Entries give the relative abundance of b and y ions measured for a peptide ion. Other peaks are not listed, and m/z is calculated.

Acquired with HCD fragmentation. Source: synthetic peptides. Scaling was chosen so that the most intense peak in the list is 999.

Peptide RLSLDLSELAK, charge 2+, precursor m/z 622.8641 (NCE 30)
147.11 394 y1
218.15 429 y2
270.19 5 b2
331.23 210 y3
349.71 25 b6 2+
393.23 45 b7 2+
457.75 56 b8 2+
460.28 37 y4
470.31 26 b4
514.29 60 b9 2+
547.31 49 y5
549.81 8 b10 2+
585.34 361 b5
660.39 178 y6
698.42 143 b6
775.42 11 y7
785.45 122 b7
914.49 999 b8
975.54 20 y9
1027.58 480 b9
1088.62 35 y10
1098.62 532 b10

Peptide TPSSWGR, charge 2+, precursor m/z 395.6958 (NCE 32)
175.12 265 y1
199.11 119 b2
232.14 71 y2
286.14 12 b3
345.17 288 y6 2+
418.22 150 y3
505.25 353 y4
592.28 999 y5
689.34 154 y6

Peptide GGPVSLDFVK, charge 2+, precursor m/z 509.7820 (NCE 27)
147.11 219 y1
212.10 147 b3
311.17 115 b4
393.25 77 y3
452.76 999 y8 2+
481.27 56 y9 2+
508.28 70 y4
621.36 125 y5
708.39 675 y6
807.46 177 y7
904.51 52 y8

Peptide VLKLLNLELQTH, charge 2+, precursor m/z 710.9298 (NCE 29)
156.08 577 y1
213.16 172 b2
257.12 366 y2
341.25 170 b3
385.18 168 y3
454.34 568 b4
498.27 232 y4
567.42 225 b5
604.85 999 y10 2+
627.31 253 y5
633.40 7 b11 2+
661.40 233 y11 2+
681.47 63 b6
740.39 209 y6
794.55 69 b7
854.44 511 y7
923.59 74 b8
967.52 628 y8
1036.68 41 b9
1080.60 485 y9
1164.74 57 b10
1208.70 181 y10
1265.78 102 b11

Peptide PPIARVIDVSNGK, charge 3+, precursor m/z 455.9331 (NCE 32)
147.11 146 y1
195.11 13 b2
204.13 180 y2
268.17 11 b5 2+
318.18 88 y3
405.21 116 y4
431.76 63 b8 2+
504.28 141 y5
524.81 25 b10 2+
529.80 186 y10 2+
581.83 22 b11 2+
586.34 293 y11 2+
610.34 12 b12 2+
619.30 54 y6
634.87 999 y12 2+
732.39 17 y7
862.51 23 b8
1048.61 19 b10

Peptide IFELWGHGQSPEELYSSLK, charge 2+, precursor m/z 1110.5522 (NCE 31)
147.11 215 y1
260.20 246 y2
261.16 473 b2
347.23 290 y3
390.20 999 b3
434.26 652 y4
503.29 377 b4
597.32 445 y5
669.33 34 y12 2+
689.37 173 b5
691.33 67 b12 2+
710.41 256 y6
737.86 323 y13 2+
746.39 188 b6
755.85 212 b13 2+
766.37 212 y14 2+
812.39 85 b14 2+
839.45 131 y7
859.41 338 y15 2+
883.45 347 b7
915.95 241 y16 2+
940.47 176 b8
980.48 194 y17 2+
980.96 250 b17 2+
1054.01 96 y18 2+
1065.55 479 y9
1068.53 282 b9
1152.58 400 y10
1155.56 320 b10
1280.64 118 y11
1337.66 731 y12
1381.65 98 b12
1474.72 292 y13
1510.70 201 b13
1531.74 529 y14
1623.78 127 b14
1717.82 103 y15
1786.84 91 b15

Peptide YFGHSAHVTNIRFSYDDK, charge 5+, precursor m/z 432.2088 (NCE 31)
147.11 614 y1
262.14 999 y2
311.14 23 b2
377.17 160 y3
400.68 106 b7 2+
498.92 68 y12 3+
510.92 22 b13 3+
522.26 26 y8 2+
551.61 21 y14 3+
579.28 126 y9 2+
597.29 31 y15 3+
616.30 86 y16 3+
629.81 400 y10 2+
663.29 27 b6
679.34 194 y11 2+
747.87 63 y12 2+
783.39 65 y13 2+
826.90 82 y14 2+
997.48 252 y17 2+
1258.61 32 y10

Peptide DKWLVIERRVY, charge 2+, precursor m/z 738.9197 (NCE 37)
182.08 184 y1
244.13 455 b2
430.21 384 b3
437.25 100 y3
524.32 80 y8 2+
543.29 190 b4
593.35 307 y4
598.85 160 b9 2+
617.36 218 y9 2+
642.36 96 b5
648.38 61 b10 2+
681.41 999 y10 2+
722.39 37 y5
835.48 79 y6
934.55 91 y7
1047.63 114 y8

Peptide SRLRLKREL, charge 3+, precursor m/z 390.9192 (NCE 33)
132.10 168 y1
244.14 282 b2
257.17 452 b4 2+
273.17 76 y4 2+
313.71 45 b5 2+
329.72 87 y5 2+
357.22 106 b3
377.76 260 b6 2+
407.77 649 y6 2+
417.25 171 y3
455.81 392 b7 2+
464.31 999 y7 2+
513.33 108 b4
520.33 28 b8 2+
545.34 520 y4
626.41 56 b5
658.42 319 y5
754.50 28 b6